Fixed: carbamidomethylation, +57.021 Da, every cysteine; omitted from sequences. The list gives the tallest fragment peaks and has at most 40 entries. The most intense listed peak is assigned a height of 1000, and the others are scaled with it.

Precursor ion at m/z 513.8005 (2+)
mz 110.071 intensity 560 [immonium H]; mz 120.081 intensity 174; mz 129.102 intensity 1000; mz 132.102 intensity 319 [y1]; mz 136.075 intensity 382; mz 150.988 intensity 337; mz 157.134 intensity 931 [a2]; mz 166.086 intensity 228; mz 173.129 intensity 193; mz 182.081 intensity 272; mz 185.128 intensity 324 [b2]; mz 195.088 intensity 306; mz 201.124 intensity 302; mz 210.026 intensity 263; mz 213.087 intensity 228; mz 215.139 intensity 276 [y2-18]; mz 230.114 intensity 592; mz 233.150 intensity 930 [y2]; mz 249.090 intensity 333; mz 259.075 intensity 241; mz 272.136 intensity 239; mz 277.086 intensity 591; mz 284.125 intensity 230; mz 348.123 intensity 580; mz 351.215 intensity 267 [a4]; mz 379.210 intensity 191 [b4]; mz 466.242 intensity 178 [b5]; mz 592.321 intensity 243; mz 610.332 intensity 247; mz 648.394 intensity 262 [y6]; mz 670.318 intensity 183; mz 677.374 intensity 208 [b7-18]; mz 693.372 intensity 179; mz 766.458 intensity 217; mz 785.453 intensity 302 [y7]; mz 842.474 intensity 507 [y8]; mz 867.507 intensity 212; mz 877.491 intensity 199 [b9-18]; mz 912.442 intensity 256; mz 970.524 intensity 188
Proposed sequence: ALGHSKTVTL
Est. probability: 0.99
Chemical formula: C45H79N13O14 | Calculated mass: 1025.5869 Da | Mass error: -0.5 ppm | Bonds covered: 6 of 9 | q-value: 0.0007 | Protein's organism: Caenorhabditis elegans | Neutral mass: 1025.586 Da

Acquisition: The sample under study is from Caenorhabditis elegans. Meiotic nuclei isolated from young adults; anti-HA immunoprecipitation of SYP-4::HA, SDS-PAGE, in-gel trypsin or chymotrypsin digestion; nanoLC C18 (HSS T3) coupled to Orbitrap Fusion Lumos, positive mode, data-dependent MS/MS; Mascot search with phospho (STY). Sample details: strain: syp-4::ha(ie29); gfp::cosa-1(meIs8); genotype: HA-tagged SYP-4, GFP-tagged COSA-1; material: meiotic nuclei from germline; time: young adult (48 hours after L1); medium: peptone-enriched nematode growth medium with E. coli OP50; treatment: bait: anti-HA antibody (SYP-4::HA); extract: anti-HA immunoprecipitation, in-gel digestion. Digestion was done with chymotrypsin.